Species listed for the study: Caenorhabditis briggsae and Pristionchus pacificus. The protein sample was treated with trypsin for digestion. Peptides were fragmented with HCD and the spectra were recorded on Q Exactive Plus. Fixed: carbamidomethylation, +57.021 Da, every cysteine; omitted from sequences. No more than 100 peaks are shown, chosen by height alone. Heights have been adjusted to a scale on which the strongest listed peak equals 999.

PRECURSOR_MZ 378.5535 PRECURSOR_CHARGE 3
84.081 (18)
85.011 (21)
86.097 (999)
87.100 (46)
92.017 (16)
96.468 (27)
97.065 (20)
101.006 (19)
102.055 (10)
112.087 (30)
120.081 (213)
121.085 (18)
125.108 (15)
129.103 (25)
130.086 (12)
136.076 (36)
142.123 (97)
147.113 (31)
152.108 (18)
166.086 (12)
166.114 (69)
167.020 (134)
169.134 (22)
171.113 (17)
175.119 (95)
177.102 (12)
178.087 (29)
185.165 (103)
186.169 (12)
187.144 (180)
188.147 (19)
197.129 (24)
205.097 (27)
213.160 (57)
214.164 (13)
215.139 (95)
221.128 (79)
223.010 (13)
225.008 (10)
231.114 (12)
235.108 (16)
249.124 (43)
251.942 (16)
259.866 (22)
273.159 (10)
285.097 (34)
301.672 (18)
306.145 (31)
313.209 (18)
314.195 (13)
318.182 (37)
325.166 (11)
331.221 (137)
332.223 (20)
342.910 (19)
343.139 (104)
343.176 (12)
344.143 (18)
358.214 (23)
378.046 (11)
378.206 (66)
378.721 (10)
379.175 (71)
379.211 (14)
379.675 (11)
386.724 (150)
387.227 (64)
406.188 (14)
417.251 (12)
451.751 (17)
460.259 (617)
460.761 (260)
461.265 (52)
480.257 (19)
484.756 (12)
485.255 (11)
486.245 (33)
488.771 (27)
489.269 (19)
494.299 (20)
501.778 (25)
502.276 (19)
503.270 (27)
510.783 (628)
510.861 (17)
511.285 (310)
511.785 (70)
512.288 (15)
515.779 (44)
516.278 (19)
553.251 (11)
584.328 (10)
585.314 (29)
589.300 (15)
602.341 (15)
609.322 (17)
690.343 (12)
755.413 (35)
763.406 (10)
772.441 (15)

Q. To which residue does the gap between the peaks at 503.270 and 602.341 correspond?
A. Peak-to-peak difference 99.071; matches valine (V), residue mass 99.068.

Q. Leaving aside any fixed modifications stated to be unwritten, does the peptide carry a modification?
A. The answer is no.

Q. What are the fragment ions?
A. 175.119 -> y1 +R | 331.221 -> y2 +R | 166.114 -> y2 2+ | 503.270 -> y4 +GD | 602.341 -> y5 +V | 301.672 -> y5 2+ | 358.214 -> y6 2+ +L | 772.441 -> y7 +G | 386.724 -> y7 2+ | 460.259 -> y8 2+ +F | 510.783 -> y9 2+ +T | 215.139 -> b2 +IT | 313.209 -> y2-H2O | 314.195 -> y2-NH3 | 485.255 -> y4-H2O | 486.245 -> y4-NH3 | 584.328 -> y5-H2O | 585.314 -> y5-NH3 | 755.413 -> y7-NH3 | 451.751 -> y8-NH3 2+ | 501.778 -> y9-H2O 2+ | 197.129 -> b2-H2O | 187.144 -> a2 | 171.113 -> int GL | 177.102 -> int FG-CO | 185.165 -> int LV-CO | 205.097 -> int FG | 213.160 -> int LV | 221.128 -> int TF-CO | 231.114 -> int TF-H2O | 249.124 -> int TF | 306.145 -> int TFG | 318.182 -> int FGL | 417.251 -> int FGLV | 86.097 -> immonium L/I | 112.087 -> immonium R-NH3 | 120.081 -> immonium F | 87.100 -> immonium L/I iso1 | 121.085 -> immonium F iso1 | 186.169 -> int LV-CO iso1 | 188.147 -> a2 iso1 | 214.164 -> int LV iso1 | 332.223 -> y2 iso1 | 387.227 -> y7 2+ iso1 | 460.761 -> y8 2+ iso1 | 461.265 -> y8 2+ iso2 | 502.276 -> y9-H2O 2+ iso1 | 511.285 -> y9 2+ iso1 | 511.785 -> y9 2+ iso2 | 512.288 -> y9 2+ iso3

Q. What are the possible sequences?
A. ITFGLVGDRR [0.99]

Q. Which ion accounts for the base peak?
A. Peak m/z 86.097 -> immonium L/I: the immonium ion of leucine or isoleucine.

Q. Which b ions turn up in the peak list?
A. b2.

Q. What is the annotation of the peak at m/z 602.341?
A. Ion: y5. m/z: 602.341. Corresponds to the last 5 residues (VGDRR), charge 1+.